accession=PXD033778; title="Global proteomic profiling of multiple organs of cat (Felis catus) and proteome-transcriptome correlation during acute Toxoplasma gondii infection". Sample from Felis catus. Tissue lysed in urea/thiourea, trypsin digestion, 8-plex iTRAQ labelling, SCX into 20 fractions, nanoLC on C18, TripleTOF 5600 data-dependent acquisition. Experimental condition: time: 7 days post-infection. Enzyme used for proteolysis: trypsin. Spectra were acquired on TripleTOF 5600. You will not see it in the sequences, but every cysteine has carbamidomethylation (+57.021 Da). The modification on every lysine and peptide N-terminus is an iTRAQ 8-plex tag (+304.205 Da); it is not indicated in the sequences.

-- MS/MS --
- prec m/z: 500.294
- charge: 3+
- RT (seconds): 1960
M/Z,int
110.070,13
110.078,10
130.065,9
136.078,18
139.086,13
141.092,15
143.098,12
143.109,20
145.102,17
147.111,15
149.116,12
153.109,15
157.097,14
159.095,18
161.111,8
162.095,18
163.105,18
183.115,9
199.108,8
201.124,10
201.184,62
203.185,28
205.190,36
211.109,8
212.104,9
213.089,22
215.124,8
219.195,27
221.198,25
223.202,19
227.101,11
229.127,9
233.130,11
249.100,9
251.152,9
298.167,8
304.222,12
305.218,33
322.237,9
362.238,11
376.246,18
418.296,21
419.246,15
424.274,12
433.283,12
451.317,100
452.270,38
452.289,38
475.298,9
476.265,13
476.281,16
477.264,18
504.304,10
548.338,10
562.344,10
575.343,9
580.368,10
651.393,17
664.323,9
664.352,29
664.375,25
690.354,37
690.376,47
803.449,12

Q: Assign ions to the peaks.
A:
451.317: y1
580.368: y2
651.393: y3
452.289: b1
664.352: b3
562.344: y2-H2O

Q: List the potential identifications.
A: FPDLAAEK (prob. 95%)